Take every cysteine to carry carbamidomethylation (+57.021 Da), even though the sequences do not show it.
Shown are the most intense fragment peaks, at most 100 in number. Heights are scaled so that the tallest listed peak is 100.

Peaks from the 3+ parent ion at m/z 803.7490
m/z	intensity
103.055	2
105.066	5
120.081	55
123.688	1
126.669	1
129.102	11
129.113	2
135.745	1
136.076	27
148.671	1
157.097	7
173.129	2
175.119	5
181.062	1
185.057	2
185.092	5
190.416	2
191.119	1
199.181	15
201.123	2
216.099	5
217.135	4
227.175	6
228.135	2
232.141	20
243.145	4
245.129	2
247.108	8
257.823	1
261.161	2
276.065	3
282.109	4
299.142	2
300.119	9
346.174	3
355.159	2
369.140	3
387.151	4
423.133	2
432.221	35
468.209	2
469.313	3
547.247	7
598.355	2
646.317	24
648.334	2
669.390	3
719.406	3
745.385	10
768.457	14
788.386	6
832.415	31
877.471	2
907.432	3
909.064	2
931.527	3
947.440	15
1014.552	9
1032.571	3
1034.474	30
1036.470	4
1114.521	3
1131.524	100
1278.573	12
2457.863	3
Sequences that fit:
1. LINKEAVYTVFPSDSVVDAEGR (near certain, 99%)
Error: +1.2 ppm
Explained intensity: 82%
From protein: Ig-like domain-containing protein (TPHV1_120073, A0A0B7GQT3)
Observed mass: 2408.225 Da
Residues whose order the peaks leave open: N3-K4, V10-F11, A19-E20
Fragment ions:
  120.081 F immonium
  129.113 R immonium
  136.076 Y immonium
  157.097 int PS-CO
  173.129 int TV-CO
  175.119 y1
  185.092 int PS
  199.181 a2
  201.123 int TV
  217.135 int FP-CO
  227.175 b2
  228.135 int IN
  232.141 y2
  243.145 int NK
  245.129 int FP
  282.109 int PSD-H2O
  300.119 int PSD
  387.151 int PSDS
  432.221 y4
  469.313 b4
  547.247 y5
  598.355 b5
  646.317 y6
  669.390 b6
  745.385 y7
  768.457 b7
  832.415 y8
  931.527 b8
  947.440 y9
  1014.552 b9-H2O
  1032.571 b9
  1034.474 y10
  1131.524 y11

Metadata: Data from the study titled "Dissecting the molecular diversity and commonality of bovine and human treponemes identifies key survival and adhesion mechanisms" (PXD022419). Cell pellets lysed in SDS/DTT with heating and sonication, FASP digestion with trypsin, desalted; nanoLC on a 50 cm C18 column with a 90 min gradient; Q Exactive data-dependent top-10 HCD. Protease: trypsin. Instrument = Q Exactive.